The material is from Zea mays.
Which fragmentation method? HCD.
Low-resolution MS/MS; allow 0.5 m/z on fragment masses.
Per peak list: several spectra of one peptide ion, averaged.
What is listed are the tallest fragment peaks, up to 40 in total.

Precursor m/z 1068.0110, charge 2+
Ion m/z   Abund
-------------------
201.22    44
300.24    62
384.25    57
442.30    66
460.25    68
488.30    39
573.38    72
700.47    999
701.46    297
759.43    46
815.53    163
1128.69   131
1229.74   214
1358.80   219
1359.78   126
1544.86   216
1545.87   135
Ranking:
- GMTGMLWETSLLDPEEGIR (highly likely, 90%)
Chemical formula: C92H147N23O31S2
Matched intensity: 91%
Stretches of unproven order: G1-L6, S10-L12, P14-R19
Assignments:
- y(6), 700.47
- y(7), 815.53
- y(10), 1128.69
- y(11), 1229.74
- y(12), 1358.80
- y(13), 1544.86
- b(5)-H2O, 460.25
- b(6)-H2O, 573.38
- b(7)-H2O, 759.43
- y(6) M+1, 701.46
- y(12) M+1, 1359.78
- y(13) M+1, 1545.87